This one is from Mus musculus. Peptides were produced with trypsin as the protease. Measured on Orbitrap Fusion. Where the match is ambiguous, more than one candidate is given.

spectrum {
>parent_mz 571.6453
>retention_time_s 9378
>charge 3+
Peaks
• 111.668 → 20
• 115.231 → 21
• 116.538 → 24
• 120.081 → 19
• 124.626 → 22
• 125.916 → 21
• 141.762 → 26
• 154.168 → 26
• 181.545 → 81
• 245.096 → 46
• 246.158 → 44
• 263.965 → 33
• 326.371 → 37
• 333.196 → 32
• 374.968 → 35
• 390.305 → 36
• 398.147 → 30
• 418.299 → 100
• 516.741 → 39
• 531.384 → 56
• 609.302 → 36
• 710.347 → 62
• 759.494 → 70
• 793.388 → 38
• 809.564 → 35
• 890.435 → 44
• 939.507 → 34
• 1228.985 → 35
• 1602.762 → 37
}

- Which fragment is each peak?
  246.16 y2 +AR | 609.30 y5 +FSE | 710.35 y6 +T | 418.30 b1 +(tmtpro)-I | 531.38 b2 +I | 759.49 b4 +LD | 793.39 y7-CH4SO | 890.44 y8-CH4SO | 390.31 a1 | 120.08 immonium F

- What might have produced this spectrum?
  (tmtpro)-IILDPM(ox)TFSEAR
ID confidence: 0.99

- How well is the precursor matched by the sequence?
  The mass error is +0.1 ppm, as the calculated m/z is 571.6453.

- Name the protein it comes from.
  Catenin alpha-2 (Ctnna2, Q61301), residues 287 to 298.